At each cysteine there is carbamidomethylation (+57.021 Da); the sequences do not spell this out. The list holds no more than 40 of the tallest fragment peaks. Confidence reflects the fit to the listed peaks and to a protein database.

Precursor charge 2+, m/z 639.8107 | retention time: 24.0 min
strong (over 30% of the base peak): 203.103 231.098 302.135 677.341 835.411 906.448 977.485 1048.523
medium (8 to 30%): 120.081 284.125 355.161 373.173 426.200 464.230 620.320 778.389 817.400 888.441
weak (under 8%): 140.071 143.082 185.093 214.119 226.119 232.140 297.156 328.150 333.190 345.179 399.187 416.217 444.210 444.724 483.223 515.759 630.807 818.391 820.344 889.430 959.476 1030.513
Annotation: [(835.411, "y9"), (906.448, "y10"), (231.098, "b2"), (302.135, "b3"), (677.341, "y7"), (977.485, "y11"), (1048.523, "y12"), (203.103, "a2"), (778.389, "y8"), (373.173, "b4"), (464.230, "y4"), (355.161, "b4-H2O"), (426.200, "b5-H2O"), (620.320, "y6"), (284.125, "b3-H2O"), (817.400, "y9-H2O"), (888.441, "y10-H2O"), (333.190, "y3"), (143.082, "internal AA"), (444.724, "y10-H2O++"), (515.759, "y12-H2O++"), (483.223, "b6-H2O"), (818.391, "y9-NH3"), (1030.513, "y12-H2O"), (444.210, "b5"), (214.119, "internal AAA"), (630.807, "p-H2O++"), (232.140, "y2"), (345.179, "a4"), (889.430, "y10-NH3"), (416.217, "a5"), (959.476, "y11-H2O")]
What it could be:
  TEAAAGTGGVMTGR 99%
Mass error: +2.7 ppm | Share of listed intensity explained: 94% | Bonds covered: 10 of 13 | Protein's organism: Homo sapiens

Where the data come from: The specimen is from Homo sapiens. For these spectra the fragmentation method was HCD.